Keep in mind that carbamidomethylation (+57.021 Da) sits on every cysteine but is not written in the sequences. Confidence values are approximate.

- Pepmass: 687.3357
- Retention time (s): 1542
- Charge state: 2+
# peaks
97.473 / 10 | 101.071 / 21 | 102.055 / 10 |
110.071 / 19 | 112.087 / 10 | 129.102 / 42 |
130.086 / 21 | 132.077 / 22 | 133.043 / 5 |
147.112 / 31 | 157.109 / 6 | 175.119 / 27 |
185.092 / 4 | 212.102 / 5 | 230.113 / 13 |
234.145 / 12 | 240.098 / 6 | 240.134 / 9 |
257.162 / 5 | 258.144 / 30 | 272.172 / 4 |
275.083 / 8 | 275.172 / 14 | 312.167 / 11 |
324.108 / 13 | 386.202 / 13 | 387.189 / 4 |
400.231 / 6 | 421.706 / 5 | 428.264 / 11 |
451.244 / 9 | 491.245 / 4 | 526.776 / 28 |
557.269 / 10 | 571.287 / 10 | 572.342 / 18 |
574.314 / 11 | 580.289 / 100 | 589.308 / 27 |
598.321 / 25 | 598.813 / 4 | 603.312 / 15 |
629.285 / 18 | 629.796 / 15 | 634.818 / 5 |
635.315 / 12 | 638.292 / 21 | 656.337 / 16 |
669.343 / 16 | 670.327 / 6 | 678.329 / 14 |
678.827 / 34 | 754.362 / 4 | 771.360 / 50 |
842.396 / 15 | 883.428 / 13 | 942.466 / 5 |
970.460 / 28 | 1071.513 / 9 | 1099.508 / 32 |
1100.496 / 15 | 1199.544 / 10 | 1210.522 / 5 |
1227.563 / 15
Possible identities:
  REEAAVDAQQ(+0.98)QK (confident)
Modified residues: deamidation on Q10
Calculated mass: 1372.6583 Da
Intensity explained: 46%
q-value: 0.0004
Protein match: Plectin (Plec, Q9QXS1)
Assigned peaks: {"101.071": "imm(Q)", "102.055": "imm(E)", "112.087": "imm(R-NH3)", "129.102": "y1-H2O", "130.086": "y1-NH3", "147.112": "y1", "257.162": "y2-H2O", "258.144": "y2-NH3", "275.172": "y2", "386.202": "y3-H2O", "387.189": "y3-NH3", "421.706": "b8++", "557.269": "b5", "603.312": "y5", "656.337": "b6", "678.329": "p-H2O++", "678.827": "p-NH3++", "771.360": "b7", "842.396": "b8", "942.466": "y9-NH3", "970.460": "b9", "1071.513": "y10-NH3", "1099.508": "b10", "1199.544": "y11-H2O", "1210.522": "b11-NH3", "1227.563": "b11"}

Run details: The sample was prepared from Mus musculus. Experimental condition: genotype: wild type. Digestion enzyme: trypsin. Instrument = Q Exactive Plus; fragmentation = HCD.